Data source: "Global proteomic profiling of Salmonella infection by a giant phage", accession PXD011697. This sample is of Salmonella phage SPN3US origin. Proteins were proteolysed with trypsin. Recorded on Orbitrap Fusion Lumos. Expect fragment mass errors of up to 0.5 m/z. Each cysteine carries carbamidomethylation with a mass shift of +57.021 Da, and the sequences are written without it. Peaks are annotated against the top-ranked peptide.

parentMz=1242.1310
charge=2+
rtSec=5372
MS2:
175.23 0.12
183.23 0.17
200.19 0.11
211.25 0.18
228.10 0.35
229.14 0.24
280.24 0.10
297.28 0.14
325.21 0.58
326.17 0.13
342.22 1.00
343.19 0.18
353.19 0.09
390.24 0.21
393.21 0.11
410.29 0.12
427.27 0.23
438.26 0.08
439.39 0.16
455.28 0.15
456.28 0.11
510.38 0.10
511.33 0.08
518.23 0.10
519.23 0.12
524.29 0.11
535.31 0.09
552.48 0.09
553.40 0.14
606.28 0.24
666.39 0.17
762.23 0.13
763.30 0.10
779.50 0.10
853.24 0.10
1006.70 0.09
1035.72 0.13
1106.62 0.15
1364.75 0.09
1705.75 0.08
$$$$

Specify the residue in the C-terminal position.
R, arginine.

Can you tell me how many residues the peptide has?
A total of 22 residues.

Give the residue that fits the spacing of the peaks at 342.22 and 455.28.
Gap: 113.06 | Match: leucine or isoleucine (L/I) | Residue mass: 113.08

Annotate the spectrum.
175.23 [y1+], 390.24 [y3+], 519.23 [y4+], 606.28 [y5+], 1035.72 [y9+], 1106.62 [y10+], 853.24 [y15++], 228.10 [b2+], 342.22 [b3+], 455.28 [b4+], 552.48 [b5+], 779.50 [b7+], 211.25 [b2-NH3+], 325.21 [b3-NH3+], 438.26 [b4-NH3+], 535.31 [b5-NH3+], 200.19 [a2+], 427.27 [a4+], 524.29 [a5+]

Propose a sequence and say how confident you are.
{"INNLPLNPMIEQATNTLSESQR": "confident, 99%"}

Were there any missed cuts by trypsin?
Missed cleavages: none.

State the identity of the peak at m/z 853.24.
The peak at m/z 853.24 is y15++: the last 15 residues (PMIEQATNTLSESQR), charge 2+.

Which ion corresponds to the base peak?
Identity of m/z 342.22: b3+ - the first 3 residues (INN), charge 1+.